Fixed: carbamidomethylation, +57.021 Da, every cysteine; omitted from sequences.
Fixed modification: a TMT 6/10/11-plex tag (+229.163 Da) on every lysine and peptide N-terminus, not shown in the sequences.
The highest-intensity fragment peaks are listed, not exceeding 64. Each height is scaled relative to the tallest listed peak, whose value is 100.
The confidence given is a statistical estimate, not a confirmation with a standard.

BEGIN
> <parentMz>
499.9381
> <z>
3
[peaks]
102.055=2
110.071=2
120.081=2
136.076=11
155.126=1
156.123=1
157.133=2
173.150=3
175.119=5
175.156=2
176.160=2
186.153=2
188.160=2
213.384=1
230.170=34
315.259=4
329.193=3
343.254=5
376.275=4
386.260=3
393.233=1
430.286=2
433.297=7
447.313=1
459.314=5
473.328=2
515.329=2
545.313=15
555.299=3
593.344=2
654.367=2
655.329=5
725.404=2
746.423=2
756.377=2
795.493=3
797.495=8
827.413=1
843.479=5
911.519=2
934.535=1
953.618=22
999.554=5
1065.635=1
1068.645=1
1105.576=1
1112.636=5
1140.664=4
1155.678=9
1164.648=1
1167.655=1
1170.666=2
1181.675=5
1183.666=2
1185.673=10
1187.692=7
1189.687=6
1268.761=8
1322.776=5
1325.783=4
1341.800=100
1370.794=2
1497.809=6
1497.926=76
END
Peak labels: 175.119 -> y1 | 329.193 -> y3 | 843.479 -> y8 | 1105.576 -> y10 | 393.233 -> b1 | 655.329 -> b3 | 756.377 -> b4 | 827.413 -> b5 | 555.299 -> y5-NH3 | 654.367 -> y6-NH3 | 725.404 -> y7-NH3 | 1497.809 -> p | 120.081 -> imm(F) | 136.076 -> imm(Y) | 230.170 -> whole tag
First choice: YFDTAVSRPGR - good
Chemical formula: C64[13C]4H105N18[15N]O19
Error: -0.9 ppm
Share of listed intensity explained: 18%
Bond coverage: 6 of 10
Protein: HLA class I histocompatibility antigen, C alpha chain (HLA-C, P10321)
Residues: 31-41
Taxon: Homo sapiens

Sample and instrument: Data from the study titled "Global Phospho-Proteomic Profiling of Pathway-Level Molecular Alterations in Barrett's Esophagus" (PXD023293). Species of origin: Homo sapiens. The sample: material: esophageal biopsy; multiplexed: Barrett's esophagus, paired adjacent normal and non-Barrett's control biopsies. Enzyme used for proteolysis: trypsin. The mass spectrometer used for acquisition was Q Exactive HF-X. Note that fragments of known charge are reported as if singly charged.